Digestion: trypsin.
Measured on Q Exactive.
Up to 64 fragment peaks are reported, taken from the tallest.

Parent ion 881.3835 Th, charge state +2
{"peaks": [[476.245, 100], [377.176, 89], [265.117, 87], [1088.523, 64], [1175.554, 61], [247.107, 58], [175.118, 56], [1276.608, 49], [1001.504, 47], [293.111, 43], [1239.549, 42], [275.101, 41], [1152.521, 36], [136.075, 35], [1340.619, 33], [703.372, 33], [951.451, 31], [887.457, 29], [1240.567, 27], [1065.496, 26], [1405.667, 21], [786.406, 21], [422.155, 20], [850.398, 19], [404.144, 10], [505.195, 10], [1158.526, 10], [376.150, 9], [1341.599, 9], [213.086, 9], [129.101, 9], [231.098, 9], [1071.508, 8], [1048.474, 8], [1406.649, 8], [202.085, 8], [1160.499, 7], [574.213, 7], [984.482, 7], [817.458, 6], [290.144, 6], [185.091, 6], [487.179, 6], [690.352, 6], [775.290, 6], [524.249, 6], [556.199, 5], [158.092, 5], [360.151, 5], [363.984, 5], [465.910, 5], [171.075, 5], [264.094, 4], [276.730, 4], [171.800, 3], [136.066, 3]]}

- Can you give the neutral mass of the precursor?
  The expression (m/z − 1.00728) × 2 evaluates to 1760.752 Da.

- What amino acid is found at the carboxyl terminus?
  Arginine (R)

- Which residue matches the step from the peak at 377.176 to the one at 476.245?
  The step is 99.069; valine (V) has residue mass 99.068 and matches it.

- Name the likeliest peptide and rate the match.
  1. EYETSSNTM(ox)NIVSDR (prob. 0.99)

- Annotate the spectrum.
  y4 = 476.245, y3 = 377.176, a2 = 265.117, y10-CH4SO = 1088.523, y11-CH4SO = 1175.554, y1 = 175.118, y12-CH4SO = 1276.608, y9-CH4SO = 1001.504, b2 = 293.111, y11 = 1239.549, b2-H2O = 275.101, y10 = 1152.521, imm(Y) = 136.075, y12 = 1340.619, y6 = 703.372, y8 = 951.451, y8-CH4SO = 887.457, y9 = 1065.496, y7-CH4SO = 786.406, b3 = 422.155, y7 = 850.398, b3-H2O = 404.144, b4-H2O = 505.195, int(ET-H2O) = 213.086, int(ET) = 231.098, y9-NH3 = 1048.474, y2 = 290.144, y9-H2O 2+ = 524.249, y1-NH3 = 158.092, y3-NH3 = 360.151

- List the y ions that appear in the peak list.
  y1, y2, y3, y4, y6, y7, y8, y9, y10, y11 and y12.